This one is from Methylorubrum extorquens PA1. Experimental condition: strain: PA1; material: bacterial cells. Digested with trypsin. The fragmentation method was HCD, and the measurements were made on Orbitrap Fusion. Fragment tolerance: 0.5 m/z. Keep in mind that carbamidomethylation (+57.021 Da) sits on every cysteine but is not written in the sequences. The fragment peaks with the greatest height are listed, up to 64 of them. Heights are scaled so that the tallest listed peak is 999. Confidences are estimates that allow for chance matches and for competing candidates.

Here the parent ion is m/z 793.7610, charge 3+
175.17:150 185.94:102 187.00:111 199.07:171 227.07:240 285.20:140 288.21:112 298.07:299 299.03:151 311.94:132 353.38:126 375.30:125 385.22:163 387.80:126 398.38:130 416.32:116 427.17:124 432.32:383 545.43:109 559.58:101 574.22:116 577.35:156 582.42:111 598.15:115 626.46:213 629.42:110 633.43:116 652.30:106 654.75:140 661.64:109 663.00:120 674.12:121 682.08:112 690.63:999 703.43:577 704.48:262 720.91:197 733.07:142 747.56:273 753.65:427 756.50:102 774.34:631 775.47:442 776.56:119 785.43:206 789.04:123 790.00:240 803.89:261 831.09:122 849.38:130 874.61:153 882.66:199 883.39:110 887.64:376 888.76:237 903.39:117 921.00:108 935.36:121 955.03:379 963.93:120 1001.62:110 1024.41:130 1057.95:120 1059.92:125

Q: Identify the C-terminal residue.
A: Arginine, symbol R.

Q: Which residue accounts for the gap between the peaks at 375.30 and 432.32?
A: For a gap of 57.02, the match is glycine (G), with residue mass 57.02.

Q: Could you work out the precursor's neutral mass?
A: Neutral mass = 3 × (m/z − 1.00728) = 2378.261 Da.

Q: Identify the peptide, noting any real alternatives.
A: GADTGRPDLAPEAAGLLAASLGLSR
Probability correct: 99%

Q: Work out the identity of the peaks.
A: 690.63 = b15 2+, 774.34 = y8, 703.43 = y7, 432.32 = y4, 887.64 = y9, 704.48 = y7 13C, 888.76 = y9 13C, 626.46 = b13 2+, 874.61 = b19 2+, 175.17 = y1, 387.80 = y8 2+, 375.30 = y3, 883.39 = b9, 545.43 = y5, 756.50 = y8-H2O

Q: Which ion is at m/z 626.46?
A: The signal at m/z 626.46 is annotated b13 2+: the first 13 residues (GADTGRPDLAPEA), charge 2+.

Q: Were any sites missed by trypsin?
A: There are none.